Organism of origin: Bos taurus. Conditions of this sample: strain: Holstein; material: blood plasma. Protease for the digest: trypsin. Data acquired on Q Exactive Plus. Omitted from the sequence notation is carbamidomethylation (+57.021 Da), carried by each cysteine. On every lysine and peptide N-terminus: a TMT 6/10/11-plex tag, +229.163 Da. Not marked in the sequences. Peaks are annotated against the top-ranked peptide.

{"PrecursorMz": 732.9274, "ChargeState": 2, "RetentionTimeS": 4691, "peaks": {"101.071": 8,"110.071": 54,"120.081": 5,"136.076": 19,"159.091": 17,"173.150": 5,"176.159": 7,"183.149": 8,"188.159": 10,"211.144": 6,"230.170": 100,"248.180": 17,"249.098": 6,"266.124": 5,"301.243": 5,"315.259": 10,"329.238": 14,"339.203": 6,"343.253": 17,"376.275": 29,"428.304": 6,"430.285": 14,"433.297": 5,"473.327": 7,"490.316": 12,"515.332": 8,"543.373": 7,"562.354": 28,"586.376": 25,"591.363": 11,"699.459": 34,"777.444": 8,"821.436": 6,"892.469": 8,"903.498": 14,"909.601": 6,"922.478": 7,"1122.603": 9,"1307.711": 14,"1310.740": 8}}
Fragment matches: 230.170 = tag ion, 376.275 = y1, 562.354 = y2, 159.091 = immonium W, 343.253 = b1, 903.498 = b7, 430.285 = b2, 315.259 = a1, 1122.603 = y8, 922.478 = y6, 543.373 = b3, 821.436 = y5
ID: LSLTGSDWK
Conf.: 99%
Modifications: only the fixed ones; Elemental formula: C61[13C]8H111N13[15N]2O19; Precursor mass error: +0.9 ppm; Bonds covered: 6 of 8; Protein match: Ig-like domain-containing protein (A0AAA9THP6); Location: 165-173; Protein's organism: Bos taurus